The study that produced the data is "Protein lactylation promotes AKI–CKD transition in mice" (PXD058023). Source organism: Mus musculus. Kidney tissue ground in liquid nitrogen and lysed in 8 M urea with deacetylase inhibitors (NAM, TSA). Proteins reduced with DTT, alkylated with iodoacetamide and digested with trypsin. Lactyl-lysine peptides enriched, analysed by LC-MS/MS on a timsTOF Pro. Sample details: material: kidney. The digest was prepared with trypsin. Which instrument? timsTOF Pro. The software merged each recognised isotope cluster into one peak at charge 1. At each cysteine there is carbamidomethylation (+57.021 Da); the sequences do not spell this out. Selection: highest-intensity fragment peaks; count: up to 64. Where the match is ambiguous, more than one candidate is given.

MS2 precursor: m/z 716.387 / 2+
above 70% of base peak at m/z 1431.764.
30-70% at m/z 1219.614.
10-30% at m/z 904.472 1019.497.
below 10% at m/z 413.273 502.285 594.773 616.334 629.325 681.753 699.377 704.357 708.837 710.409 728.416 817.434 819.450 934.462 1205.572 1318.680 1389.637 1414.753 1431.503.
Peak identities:
| m/z | ion |
|---|---|
| 704.36 | y6 |
| 817.43 | y7 +L |
| 904.47 | y8 +S |
| 1019.50 | y9 +D |
| 1219.61 | y10 +K[Lactyl] |
| 1318.68 | y11 +V |
| 413.27 | b3 +IVK[Lactyl] |
| 728.42 | b6 +DSL |
| 629.33 | b11^2 |
| 710.41 | b6-18 |
| 1431.76 | parent |
Putative peptide: IVK[Lactyl]DSLSDEVVR, probability 0.90
Calculated monoisotopic mass: 1430.7617 Da
Bond coverage: 7 of 11
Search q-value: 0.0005
From protein: Hydroxysteroid dehydrogenase-like protein 2 (Hsdl2, Q2TPA8)
Order taken from the database: S7-V11